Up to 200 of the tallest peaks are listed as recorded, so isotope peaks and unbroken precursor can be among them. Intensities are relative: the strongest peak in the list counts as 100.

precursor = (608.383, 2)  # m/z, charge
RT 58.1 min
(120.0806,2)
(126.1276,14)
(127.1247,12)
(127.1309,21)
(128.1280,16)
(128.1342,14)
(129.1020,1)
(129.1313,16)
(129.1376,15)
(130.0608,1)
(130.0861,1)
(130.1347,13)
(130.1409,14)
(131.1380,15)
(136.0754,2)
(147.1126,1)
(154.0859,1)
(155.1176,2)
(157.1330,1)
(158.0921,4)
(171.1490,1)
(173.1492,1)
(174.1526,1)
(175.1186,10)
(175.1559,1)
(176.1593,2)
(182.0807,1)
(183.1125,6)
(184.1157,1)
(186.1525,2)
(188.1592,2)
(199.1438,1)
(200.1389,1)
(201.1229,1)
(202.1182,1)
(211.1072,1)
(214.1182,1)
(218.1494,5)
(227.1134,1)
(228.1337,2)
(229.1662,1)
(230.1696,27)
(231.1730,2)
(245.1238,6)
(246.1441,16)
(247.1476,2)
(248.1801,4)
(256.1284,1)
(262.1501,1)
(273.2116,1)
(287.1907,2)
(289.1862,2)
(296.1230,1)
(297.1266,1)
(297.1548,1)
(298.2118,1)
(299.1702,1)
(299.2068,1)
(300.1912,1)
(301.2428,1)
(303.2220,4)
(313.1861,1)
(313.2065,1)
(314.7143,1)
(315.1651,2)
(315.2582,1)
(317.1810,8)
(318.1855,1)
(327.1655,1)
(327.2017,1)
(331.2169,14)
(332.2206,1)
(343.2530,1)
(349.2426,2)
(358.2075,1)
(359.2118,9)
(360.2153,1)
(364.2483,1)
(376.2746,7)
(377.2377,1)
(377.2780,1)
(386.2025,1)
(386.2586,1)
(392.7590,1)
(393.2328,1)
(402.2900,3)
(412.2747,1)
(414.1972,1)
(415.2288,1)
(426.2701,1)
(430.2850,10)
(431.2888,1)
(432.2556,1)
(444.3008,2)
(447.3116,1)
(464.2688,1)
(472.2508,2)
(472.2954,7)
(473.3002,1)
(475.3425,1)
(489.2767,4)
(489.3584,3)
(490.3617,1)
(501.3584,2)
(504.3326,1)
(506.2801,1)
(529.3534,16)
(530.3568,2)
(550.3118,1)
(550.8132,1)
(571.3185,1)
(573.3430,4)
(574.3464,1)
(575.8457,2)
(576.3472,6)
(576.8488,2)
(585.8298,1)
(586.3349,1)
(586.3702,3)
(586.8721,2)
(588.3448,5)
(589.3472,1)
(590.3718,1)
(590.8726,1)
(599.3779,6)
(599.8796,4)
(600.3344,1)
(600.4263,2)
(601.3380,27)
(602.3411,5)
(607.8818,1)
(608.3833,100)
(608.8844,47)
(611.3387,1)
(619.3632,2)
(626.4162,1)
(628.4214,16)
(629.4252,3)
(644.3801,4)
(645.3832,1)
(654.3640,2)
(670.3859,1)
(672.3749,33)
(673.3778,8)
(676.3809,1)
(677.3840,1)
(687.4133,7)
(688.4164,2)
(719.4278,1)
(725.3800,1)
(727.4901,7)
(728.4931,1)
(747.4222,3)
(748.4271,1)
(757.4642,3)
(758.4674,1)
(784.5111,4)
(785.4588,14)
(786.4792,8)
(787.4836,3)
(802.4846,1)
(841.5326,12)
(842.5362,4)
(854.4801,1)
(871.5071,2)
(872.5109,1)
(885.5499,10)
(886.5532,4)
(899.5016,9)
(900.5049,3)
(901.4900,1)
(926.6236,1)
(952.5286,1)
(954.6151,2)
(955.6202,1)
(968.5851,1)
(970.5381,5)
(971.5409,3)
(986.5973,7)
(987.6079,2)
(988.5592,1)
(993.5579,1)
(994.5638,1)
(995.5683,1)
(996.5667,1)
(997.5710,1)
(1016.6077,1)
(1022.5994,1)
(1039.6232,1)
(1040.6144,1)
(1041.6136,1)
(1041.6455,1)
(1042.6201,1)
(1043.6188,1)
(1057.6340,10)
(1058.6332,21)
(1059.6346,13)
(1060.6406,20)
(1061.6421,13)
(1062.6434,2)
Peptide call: [TMT6plex]-TVVVVGGLSR
Confidence: secure
Alternative assignments: none
Mods: a TMT 6/10/11-plex tag on the N-terminus | Bond coverage: 9 of 9 | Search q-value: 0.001 | Order not shown by the fragments: none
Marked peaks:
* 175.1186 = y1
* 262.1501 = y2
* 432.2556 = y4
* 489.2767 = y5
* 588.3448 = y6
* 687.4133 = y7
* 786.4792 = y8
* 885.5499 = y9
* 331.2169 = b1
* 430.2850 = b2
* 529.3534 = b3
* 628.4214 = b4
* 727.4901 = b5
* 784.5111 = b6
* 841.5326 = b7
* 954.6151 = b8
* 1041.6455 = b9
* 158.0921 = y1-NH3
* 245.1238 = y2-NH3
* 358.2075 = y3-NH3
* 415.2288 = y4-NH3
* 472.2508 = y5-NH3
* 571.3185 = y6-NH3
* 670.3859 = y7-NH3
* 412.2747 = b2-H2O
* 303.2220 = a1
* 402.2900 = a2
* 501.3584 = a3
* 600.4263 = a4
* 926.6236 = a8
* 599.3779 = p-H2O++
* 608.3833 = p++
* 214.1182 = VGG internal
* 228.1337 = GGL internal
* 298.2118 = VVV internal
* 313.1861 = VVGG internal
* 315.1651 = GGLS internal
* 327.2017 = VGGL internal
* 230.1696 = cleaved tag
* 126.1276 = reporter
* 127.1247 = reporter
* 127.1309 = reporter
* 128.1280 = reporter
* 128.1342 = reporter
* 129.1313 = reporter
* 129.1376 = reporter
* 130.1347 = reporter
* 130.1409 = reporter
* 131.1380 = reporter
* 231.1730 = cleaved tag isotope
* 332.2206 = b1 isotope
* 431.2888 = b2 isotope
* 530.3568 = b3 isotope
* 589.3472 = y6 isotope
* 599.8796 = p-H2O++ isotope
* 608.8844 = p++ isotope
* 629.4252 = b4 isotope
* 688.4164 = y7 isotope
* 728.4931 = b5 isotope
* 787.4836 = y8 isotope
* 842.5362 = b7 isotope
* 886.5532 = y9 isotope
* 955.6202 = b8 isotope

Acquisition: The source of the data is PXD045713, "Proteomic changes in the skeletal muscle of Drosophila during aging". Organism: Drosophila melanogaster. Experimental condition: run type: fraction series; strain: w1118; material: thorax (skeletal muscle), male; mixed conditions: age 1 week and 8 weeks; fraction: 3. Digestion was done with trypsin. Spectra were acquired by HCD fragmentation; the instrument was Orbitrap Fusion.